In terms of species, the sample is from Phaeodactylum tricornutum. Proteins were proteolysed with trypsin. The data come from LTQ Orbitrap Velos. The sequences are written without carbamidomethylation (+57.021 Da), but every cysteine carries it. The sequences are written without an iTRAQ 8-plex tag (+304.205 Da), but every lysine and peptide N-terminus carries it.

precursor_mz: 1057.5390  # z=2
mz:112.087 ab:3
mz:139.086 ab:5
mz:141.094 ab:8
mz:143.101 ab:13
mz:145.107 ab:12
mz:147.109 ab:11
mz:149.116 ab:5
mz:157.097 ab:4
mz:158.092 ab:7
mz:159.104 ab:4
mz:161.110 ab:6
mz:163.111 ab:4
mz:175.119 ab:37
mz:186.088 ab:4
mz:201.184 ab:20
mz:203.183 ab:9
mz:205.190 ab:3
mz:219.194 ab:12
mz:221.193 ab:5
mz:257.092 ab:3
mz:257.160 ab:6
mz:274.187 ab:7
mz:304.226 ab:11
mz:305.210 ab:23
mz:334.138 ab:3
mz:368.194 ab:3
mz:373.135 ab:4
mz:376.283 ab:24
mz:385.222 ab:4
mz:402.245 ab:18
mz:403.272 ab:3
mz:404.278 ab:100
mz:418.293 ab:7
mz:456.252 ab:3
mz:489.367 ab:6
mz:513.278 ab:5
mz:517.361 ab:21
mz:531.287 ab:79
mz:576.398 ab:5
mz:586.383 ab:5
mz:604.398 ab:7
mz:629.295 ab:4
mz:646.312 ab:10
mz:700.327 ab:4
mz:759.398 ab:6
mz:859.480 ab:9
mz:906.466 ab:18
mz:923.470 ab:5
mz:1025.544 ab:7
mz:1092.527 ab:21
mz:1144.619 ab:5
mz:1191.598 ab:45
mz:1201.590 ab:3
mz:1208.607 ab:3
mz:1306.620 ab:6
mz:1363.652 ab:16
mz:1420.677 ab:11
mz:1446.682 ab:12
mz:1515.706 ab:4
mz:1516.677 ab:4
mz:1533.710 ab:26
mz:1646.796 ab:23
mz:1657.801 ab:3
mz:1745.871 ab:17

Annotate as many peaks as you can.
y(1)+ +R	175.119
y(2)+ +V	274.187
y(3)+ +Q	402.245
y(4)+ +E	531.287
y(5)+ +D	646.312
y(6)+ +L	759.398
y(7)+ +F	906.466
y(9)+ +GE	1092.527
y(10)+ +V	1191.598
y(11)+ +D	1306.620
y(12)+ +G	1363.652
b(1)+ +V	404.278
b(2)+ +L	517.361
b(3)+ +S	604.398
b(6)+ +M[Oxidation]GD	923.470
b(9)+ +VGE	1208.607
y(1)-NH3+	158.092
y(2)-NH3+	257.160
y(3)-NH3+	385.222
y(4)-H2O+	513.278
y(5)-NH3+	629.295
y(13)-CH4SO+	1446.682
y(14)-CH4SO+	1533.710
y(15)-CH4SO+	1646.796
b(3)-H2O+	586.383
b(6)-CH4SO+	859.480
b(9)-CH4SO+	1144.619
a(1)+	376.283
a(2)+	489.367
a(3)+	576.398
precursor-CH4SO++	1025.544
internal VG	157.097
internal GEF	334.138
internal DEQ	373.135
immonium R-NH3	112.087
cleaved tag	305.210

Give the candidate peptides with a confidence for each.
VLSM[Oxidation]GDVGEFLDEQVR
Probability correct: 0.99

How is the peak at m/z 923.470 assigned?
mz=923.470; ion=b(6)+; description=the first 6 residues (VLSMGD), charge 1+

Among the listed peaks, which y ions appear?
y1, y2, y3, y4, y5, y6, y7, y9, y10, y11 and y12.

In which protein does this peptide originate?
Uncharacterized protein (PHATRDRAFT_48245, B7G6H1), residues 396 to 411.

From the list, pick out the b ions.
b1, b2, b3, b6 and b9.